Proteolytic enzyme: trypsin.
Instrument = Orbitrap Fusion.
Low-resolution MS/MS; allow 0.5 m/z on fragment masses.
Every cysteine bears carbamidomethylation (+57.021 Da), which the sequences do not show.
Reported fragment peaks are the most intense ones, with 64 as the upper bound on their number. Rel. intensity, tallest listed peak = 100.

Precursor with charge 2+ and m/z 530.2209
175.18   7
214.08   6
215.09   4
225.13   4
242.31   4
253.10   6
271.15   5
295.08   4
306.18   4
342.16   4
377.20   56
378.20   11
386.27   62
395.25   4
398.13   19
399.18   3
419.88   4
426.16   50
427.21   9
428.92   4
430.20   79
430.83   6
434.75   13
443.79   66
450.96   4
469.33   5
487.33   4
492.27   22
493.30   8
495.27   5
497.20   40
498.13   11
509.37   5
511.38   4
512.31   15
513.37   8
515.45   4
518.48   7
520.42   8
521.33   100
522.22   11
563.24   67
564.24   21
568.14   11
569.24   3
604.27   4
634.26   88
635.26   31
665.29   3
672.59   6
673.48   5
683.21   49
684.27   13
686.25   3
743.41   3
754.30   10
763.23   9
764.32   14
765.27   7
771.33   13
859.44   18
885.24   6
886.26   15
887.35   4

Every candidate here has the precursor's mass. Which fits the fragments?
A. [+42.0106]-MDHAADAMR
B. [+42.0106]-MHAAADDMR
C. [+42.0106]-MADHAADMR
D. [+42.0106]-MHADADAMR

Final answer: A, [+42.0106]-MDHAADAMR.

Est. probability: 99%
Peak labels: 175.18 y1 | 271.15 b2-H2O | 306.18 y2 | 377.20 y3 | 378.20 y3 13C | 386.27 y7^2 | 398.13 a3 | 426.16 b3 | 427.21 b3 13C | 443.79 y8^2 | 492.27 y4 | 493.30 y4 13C | 497.20 b4 | 498.13 b4 13C | 521.33 precursor-H2O^2 | 563.24 y5 | 564.24 y5 13C | 568.14 b5 | 569.24 b5 13C | 634.26 y6 | 635.26 y6 13C | 665.29 b6-H2O | 683.21 b6 | 684.27 b6 13C | 754.30 b7 | 771.33 y7 | 885.24 b8 | 886.26 y8 | 887.35 y8 13C